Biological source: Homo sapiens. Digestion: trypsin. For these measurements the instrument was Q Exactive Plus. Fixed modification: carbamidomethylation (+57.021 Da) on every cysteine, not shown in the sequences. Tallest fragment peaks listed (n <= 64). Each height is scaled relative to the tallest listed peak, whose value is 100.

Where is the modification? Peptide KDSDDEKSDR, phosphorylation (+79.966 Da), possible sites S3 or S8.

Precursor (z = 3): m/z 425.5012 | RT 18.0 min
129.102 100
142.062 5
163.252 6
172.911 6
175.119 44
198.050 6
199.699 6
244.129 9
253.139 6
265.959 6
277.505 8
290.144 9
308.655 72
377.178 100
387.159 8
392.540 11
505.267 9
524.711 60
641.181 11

Position of the modification: S3. Written out: KDS[+79.9663]DDEKSDR. y(3)+ at 377.178, y(4)+ at 505.267 and b(5)+ at 641.181 will fit S3 but will not fit S8.

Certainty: 0.99
What each peak is: y(1)+ 175.119, y(2)+ 290.144, y(3)+ 377.178, y(4)+ 505.267, y(4)++ 253.139, b(2)+ 244.129, b(5)+ 641.181, y(5)-H2O++ 308.655, y(9)-H3PO4++ 524.711